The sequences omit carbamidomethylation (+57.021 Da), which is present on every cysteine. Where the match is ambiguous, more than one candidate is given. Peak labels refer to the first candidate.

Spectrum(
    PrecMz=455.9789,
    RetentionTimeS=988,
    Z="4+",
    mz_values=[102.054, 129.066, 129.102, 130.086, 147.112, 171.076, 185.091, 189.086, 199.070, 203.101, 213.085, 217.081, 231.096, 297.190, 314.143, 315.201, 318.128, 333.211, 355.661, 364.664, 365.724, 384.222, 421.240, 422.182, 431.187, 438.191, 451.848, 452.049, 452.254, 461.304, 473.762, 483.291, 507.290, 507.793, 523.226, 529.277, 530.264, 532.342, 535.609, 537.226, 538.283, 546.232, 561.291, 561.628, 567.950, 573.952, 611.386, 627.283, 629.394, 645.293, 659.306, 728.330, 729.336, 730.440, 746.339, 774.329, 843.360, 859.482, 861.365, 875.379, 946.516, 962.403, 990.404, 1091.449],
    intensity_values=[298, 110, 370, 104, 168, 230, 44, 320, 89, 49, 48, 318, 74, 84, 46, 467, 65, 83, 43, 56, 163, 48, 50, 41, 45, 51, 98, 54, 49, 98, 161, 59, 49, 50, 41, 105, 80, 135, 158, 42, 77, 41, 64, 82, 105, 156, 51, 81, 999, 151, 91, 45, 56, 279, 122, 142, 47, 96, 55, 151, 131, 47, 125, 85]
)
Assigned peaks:
y1 +K: 147.11
y3 +SV: 333.21
y4 +K: 461.30
y5 +A: 532.34
y6 +P: 629.39
y6++: 315.20
y7 +T: 730.44
y7++: 365.72
y8 +E: 859.48
y9 +S: 946.52
y9++: 473.76
y10++ +E: 538.28
y15+++: 535.61
y16+++ +D: 573.95
b2 +TD: 217.08
b6: 645.29
b7 +T: 746.34
b8 +E: 875.38
b8++: 438.19
b9 +S: 962.40
b10 +E: 1091.45
b10++: 546.23
y1-H2O: 129.10
y1-NH3: 130.09
y6-H2O: 611.39
y8-H2O++: 421.24
y10-H2O++: 529.28
b2-H2O: 199.07
b6-H2O: 627.28
b6-H2O++: 314.14
b7-H2O: 728.33
b7-H2O++: 364.66
b10-H2O++: 537.23
a2: 189.09
internal TE-CO: 203.10
internal TE-H2O: 213.09
internal TE: 231.10
internal PAK: 297.19
internal STE: 318.13
internal PAKS: 384.22
internal PAKSV: 483.29
immonium E: 102.05
Suggested sequence: TDGRQSTESETPAKSVK
Conf.: very strong
Next best: none found
Mods: none
Elemental formula: C73H125N23O31
Mass error: -2.6 ppm
Matched intensity: 79%
Bonds covered: 12 of 16
Source protein: GRB2-associated-binding protein 1 (GAB1, Q13480)
Species: Homo sapiens
Stretches of unproven order: G3-S6, S15-V16

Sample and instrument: Biological source: Homo sapiens. Fragmentation technique: HCD.